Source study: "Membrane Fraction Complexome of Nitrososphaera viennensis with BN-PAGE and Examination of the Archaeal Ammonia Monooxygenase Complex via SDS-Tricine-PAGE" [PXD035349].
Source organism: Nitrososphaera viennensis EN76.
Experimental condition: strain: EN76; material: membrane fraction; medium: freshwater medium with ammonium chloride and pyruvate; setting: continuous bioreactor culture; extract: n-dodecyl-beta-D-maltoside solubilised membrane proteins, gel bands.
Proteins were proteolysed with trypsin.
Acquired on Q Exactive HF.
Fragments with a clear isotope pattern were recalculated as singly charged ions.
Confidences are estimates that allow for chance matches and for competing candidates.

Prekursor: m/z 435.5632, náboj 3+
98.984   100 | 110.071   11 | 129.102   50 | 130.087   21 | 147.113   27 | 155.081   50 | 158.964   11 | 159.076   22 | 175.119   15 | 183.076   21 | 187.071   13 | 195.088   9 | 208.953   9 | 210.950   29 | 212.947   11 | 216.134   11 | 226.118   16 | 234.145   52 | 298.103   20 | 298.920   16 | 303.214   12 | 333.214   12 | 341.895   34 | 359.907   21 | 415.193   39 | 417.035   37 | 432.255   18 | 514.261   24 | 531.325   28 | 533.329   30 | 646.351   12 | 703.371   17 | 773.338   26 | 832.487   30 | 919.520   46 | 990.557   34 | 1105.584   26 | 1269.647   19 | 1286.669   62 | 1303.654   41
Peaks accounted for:
  234.145 y(2)
  129.102 y(1)-18
  919.520 y(9)
  990.557 y(10)
  533.329 y(5)
  832.487 y(8)
  147.113 y(1)
  1105.584 y(11)
  130.087 y(1)-17
  183.076 b(2)-17
  298.103 b(3)-17
  333.214 y(3)
  216.134 y(2)-18
Assignment: QADASGNKVTVSK
Reliability: 99%
Calculated mass: 1303.6732 Da
Precursor error: -4.1 ppm
Explained intensity: 35%
Backbone bonds with an ion: 8 of 12
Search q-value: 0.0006
Source protein: Uncharacterized protein (NVIE_016740, A0A060HS03)
Taxon: Nitrososphaera viennensis